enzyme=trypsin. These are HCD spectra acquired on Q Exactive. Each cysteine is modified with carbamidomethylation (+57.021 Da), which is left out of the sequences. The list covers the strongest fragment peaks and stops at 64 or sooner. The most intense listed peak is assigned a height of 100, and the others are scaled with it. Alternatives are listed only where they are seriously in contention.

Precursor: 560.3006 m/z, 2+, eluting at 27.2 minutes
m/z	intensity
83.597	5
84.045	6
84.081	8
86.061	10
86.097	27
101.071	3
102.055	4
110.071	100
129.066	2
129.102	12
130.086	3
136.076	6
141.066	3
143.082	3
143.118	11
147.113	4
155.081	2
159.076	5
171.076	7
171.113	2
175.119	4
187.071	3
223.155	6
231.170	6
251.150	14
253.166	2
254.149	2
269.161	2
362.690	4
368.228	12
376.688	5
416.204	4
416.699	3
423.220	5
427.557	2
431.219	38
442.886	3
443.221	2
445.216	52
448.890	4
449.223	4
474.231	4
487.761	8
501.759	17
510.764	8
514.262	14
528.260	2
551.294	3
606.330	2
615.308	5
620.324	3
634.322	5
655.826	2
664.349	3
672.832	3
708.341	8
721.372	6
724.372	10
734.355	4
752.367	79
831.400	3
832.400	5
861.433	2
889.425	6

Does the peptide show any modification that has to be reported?
The answer is no.

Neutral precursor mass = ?
By the relation M = (m/z − 1.00728) × 2, M is 1118.587 Da.

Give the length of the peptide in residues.
The peptide is 9 residues long.

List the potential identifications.
LREDTHHLV, 0.99

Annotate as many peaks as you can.
231.170 is y2, 368.228 is y3, 606.330 is y5, 514.262 is b4, 615.308 is b5, 752.367 is b6, 376.688 is b6^2+, 889.425 is b7, 445.216 is b7^2+, 501.759 is b8^2+, 832.400 is y7-H2O, 416.699 is y7-H2O^2+, 253.166 is b2-NH3, 734.355 is b6-H2O, 724.372 is a6, 861.433 is a7, 551.294 is precursor-H2O^2+, 223.155 is internal-HL-CO, 251.150 is internal-HL, 84.045 is Imm-E-H2O, 86.097 is Imm-L/I, 102.055 is Imm-E, 110.071 is Imm-H

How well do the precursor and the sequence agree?
Theoretical m/z 560.2989; mass error +3.0 ppm.

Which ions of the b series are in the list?
b4, b5, b6, b7 and b8.

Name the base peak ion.
The peak at m/z 110.071 is assigned to Imm-H, which represents the immonium ion of histidine.